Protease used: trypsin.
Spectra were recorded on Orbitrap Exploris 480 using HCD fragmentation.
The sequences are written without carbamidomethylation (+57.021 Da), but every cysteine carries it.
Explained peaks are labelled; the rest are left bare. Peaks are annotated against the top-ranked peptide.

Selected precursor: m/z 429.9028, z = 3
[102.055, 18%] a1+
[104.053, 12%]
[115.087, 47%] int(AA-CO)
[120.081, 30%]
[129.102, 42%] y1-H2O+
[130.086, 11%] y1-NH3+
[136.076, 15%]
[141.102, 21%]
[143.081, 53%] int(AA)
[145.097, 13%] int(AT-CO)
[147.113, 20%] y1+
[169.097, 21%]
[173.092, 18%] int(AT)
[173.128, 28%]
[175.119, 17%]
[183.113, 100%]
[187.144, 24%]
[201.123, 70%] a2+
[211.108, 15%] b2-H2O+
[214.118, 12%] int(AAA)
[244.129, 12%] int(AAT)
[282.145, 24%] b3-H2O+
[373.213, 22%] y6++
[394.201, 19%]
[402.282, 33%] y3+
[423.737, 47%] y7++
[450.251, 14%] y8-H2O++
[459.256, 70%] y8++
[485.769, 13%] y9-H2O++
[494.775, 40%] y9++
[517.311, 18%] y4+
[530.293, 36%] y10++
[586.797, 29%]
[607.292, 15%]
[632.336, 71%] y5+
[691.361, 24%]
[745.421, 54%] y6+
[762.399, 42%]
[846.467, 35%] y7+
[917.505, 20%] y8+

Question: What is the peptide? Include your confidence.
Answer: EVAAATLDDVRK (prob. 99%)

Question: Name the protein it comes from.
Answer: Tryptophan--tRNA ligase (trpS2, A0A6N2XF02, Bacteroides intestinalis), residues 330 to 341; number of other genes with the same peptide: 2.